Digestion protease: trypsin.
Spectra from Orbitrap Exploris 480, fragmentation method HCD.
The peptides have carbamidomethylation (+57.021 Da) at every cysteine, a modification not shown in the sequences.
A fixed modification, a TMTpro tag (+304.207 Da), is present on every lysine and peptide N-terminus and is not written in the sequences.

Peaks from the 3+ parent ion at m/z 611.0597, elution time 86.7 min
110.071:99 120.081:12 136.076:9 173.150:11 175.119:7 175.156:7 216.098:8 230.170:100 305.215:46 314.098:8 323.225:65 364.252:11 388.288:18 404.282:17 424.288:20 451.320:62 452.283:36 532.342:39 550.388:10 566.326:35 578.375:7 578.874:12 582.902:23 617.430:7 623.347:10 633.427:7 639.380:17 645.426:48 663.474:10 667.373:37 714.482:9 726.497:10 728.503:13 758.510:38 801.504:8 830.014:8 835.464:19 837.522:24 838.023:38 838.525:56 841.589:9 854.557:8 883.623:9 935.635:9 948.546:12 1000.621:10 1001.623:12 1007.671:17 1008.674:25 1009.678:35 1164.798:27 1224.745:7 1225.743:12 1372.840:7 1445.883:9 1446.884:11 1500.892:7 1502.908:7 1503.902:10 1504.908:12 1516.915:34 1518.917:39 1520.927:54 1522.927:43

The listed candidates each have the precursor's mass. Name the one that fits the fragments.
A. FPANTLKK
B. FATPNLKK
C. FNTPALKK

Select C (FNTPALKK).

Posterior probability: 99%
Fragment matches:
451.320	y1
883.623	y2
1164.798	y5
582.902	y5++
633.427	y6++
452.283	b1
566.326	b2
667.373	b3
835.464	b5
948.546	b6
424.288	a1
639.380	a3
617.430	int. ALK
714.482	int. PALK
120.081	imm. F
305.215	intact tag